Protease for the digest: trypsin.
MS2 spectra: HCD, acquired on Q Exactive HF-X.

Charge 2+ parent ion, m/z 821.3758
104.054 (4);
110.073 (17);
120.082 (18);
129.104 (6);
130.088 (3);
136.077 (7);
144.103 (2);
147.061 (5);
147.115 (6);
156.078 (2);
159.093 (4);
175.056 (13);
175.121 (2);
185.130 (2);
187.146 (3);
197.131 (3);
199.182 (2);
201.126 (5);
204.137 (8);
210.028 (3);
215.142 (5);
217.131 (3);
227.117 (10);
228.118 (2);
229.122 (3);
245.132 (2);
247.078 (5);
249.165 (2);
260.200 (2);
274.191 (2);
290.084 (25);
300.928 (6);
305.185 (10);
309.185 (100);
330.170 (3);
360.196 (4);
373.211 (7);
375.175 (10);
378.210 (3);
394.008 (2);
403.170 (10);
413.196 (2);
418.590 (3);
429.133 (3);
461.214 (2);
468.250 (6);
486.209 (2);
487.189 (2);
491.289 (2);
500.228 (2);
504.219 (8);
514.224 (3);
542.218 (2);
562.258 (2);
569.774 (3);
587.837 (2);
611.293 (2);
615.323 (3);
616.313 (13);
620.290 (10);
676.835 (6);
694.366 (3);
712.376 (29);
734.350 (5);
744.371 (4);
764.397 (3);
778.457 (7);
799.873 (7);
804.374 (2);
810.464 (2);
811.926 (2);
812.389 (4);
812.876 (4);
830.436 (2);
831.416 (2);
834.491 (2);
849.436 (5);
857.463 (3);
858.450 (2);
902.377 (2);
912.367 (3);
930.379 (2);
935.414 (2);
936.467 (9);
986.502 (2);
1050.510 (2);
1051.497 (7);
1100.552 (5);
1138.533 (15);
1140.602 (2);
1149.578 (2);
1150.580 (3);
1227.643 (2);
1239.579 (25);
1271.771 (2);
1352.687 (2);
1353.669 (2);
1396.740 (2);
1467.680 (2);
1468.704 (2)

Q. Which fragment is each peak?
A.
| m/z | ion |
|---|---|
| 147.12 | y1 |
| 204.14 | y2 |
| 305.19 | y3 |
| 468.25 | y4 |
| 615.32 | y5 |
| 712.38 | y6 |
| 849.44 | y7 |
| 936.47 | y8 |
| 1051.50 | y9 |
| 1138.53 | y10 |
| 569.77 | y10(2+) |
| 1239.58 | y11 |
| 620.29 | y11(2+) |
| 676.84 | y12(2+) |
| 734.35 | y13(2+) |
| 175.06 | b1 |
| 290.08 | b2 |
| 403.17 | b3 |
| 504.22 | b4 |
| 930.38 | b8 |
| 129.10 | y1-H2O |
| 130.09 | y1-NH3 |
| 694.37 | y6-H2O |
| 611.29 | y11-H2O(2+) |
| 486.21 | b4-H2O |
| 912.37 | b8-H2O |
| 147.06 | a1 |
| 375.18 | a3 |
| 902.38 | a8 |
| 187.15 | internal-IT-CO |
| 197.13 | internal-IT-H2O |
| 201.13 | internal-DI-CO |
| 215.14 | internal-IT |
| 229.12 | internal-DI |
| 245.13 | internal-PF |
| 330.17 | internal-DIT |
| 104.05 | Imm-M |
| 110.07 | Imm-H |
| 120.08 | Imm-F |
| 136.08 | Imm-Y |

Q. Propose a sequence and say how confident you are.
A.
* [Carbamyl]-MDITSDSHPFYTGK (confidence 0.90)

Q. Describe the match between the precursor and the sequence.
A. The computed m/z is 821.3643; the error is therefore +14.0 ppm.

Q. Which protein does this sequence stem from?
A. Large ribosomal subunit protein bL31B (rpmE2, A0AB35FXY5, Leuconostoc gelidum), residues 47 to 60; it is shared, with other genes numbering 1.